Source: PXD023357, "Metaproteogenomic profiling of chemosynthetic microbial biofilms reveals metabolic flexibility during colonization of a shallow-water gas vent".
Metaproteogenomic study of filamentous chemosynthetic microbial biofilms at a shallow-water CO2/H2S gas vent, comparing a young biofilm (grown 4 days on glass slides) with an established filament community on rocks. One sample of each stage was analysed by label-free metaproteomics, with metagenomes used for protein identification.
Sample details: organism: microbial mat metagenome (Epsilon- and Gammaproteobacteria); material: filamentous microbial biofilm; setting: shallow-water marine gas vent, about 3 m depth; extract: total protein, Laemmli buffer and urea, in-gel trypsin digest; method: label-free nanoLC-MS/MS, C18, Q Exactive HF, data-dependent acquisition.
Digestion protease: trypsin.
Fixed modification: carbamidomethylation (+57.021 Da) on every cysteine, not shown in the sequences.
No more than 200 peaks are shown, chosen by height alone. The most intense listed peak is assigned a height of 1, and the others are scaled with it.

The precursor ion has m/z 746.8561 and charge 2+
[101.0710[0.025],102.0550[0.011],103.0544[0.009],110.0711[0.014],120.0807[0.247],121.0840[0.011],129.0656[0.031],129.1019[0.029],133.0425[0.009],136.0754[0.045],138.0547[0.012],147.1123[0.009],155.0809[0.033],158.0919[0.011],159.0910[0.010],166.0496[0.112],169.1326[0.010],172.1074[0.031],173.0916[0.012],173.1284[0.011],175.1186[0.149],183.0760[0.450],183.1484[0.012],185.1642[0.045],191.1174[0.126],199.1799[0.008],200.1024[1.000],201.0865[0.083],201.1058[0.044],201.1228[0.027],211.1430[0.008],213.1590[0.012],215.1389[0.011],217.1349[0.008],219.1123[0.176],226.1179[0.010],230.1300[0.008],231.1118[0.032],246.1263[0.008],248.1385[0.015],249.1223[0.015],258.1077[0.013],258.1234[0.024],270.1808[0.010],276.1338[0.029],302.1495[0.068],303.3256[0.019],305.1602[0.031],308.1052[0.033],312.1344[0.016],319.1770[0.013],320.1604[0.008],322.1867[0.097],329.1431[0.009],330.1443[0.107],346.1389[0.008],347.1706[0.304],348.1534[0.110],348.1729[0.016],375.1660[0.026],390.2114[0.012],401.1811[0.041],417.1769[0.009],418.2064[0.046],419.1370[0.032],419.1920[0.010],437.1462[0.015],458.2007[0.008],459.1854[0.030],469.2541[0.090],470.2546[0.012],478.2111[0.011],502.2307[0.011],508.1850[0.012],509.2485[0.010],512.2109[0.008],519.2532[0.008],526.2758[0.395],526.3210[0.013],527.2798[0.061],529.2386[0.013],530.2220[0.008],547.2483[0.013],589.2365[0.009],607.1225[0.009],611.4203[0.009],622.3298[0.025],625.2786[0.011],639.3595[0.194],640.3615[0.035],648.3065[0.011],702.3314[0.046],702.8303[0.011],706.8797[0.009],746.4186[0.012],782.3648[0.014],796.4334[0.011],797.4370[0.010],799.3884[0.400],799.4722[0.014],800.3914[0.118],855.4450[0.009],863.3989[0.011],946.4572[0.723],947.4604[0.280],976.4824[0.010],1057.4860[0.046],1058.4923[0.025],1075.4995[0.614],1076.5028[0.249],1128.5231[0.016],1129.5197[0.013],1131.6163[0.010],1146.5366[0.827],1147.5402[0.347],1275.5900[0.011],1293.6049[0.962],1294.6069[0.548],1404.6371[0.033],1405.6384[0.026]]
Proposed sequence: AQFAEFCIGFFR (confidence 99%)
Calculated monoisotopic mass: 1491.6969 Da
Cleavages seen: 10 of 11
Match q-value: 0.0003
Fragment assignments: 101.0710 [immonium Q]; 102.0550 [immonium E]; 120.0807 [immonium F]; 121.0840 [immonium F 13C]; 133.0425 [immonium C(cam)]; 158.0919 [y1-NH3]; 172.1074 [a2]; 173.0916 [internal AE-CO]; 175.1186 [y1]; 183.0760 [b2-NH3]; 191.1174 [internal FA-CO]; 200.1024 [b2]; 201.0865 [internal AE]; 201.1058 [b2 13C]; 219.1123 [internal FA]; 248.1385 [internal QF-CO]; 276.1338 [internal QF]; 305.1602 [y2-NH3]; 308.1052 [internal FC]; 319.1770 [a3]; 322.1867 [y2]; 330.1443 [b3-NH3]; 347.1706 [b3]; 348.1534 [internal FAE]; 348.1729 [b3 13C]; 390.2114 [a4]; 401.1811 [b4-NH3]; 418.2064 [b4]; 419.1370 [internal EFC-H2O]; 437.1462 [internal EFC]; 469.2541 [y3]; 470.2546 [y3 13C]; 478.2111 [internal FCIG]; 508.1850 [internal AEFC]; 509.2485 [y4-NH3]; 519.2532 [a5]; 526.2758 [y4]; 527.2798 [y4 13C]; 529.2386 [b5-H2O]; 530.2220 [b5-NH3]; 547.2483 [b5]; 622.3298 [y5-NH3]; 639.3595 [y5]; 640.3615 [y5 13C]; 702.3314 [y11-H2O++]; 702.8303 [y11-H2O++ 13C]; 782.3648 [y6-NH3]; 799.3884 [y6]; 800.3914 [y6 13C]; 946.4572 [y7]; 947.4604 [y7 13C]; 1057.4860 [y8-H2O]; 1058.4923 [y8-H2O 13C]; 1075.4995 [y8]; 1076.5028 [y8 13C]; 1128.5231 [y9-H2O]; 1129.5197 [y9-H2O 13C]; 1146.5366 [y9]; 1147.5402 [y9 13C]; 1275.5900 [y10-H2O]; 1293.6049 [y10]; 1294.6069 [y10 13C]; 1404.6371 [y11-NH3]; 1405.6384 [y11-NH3 13C]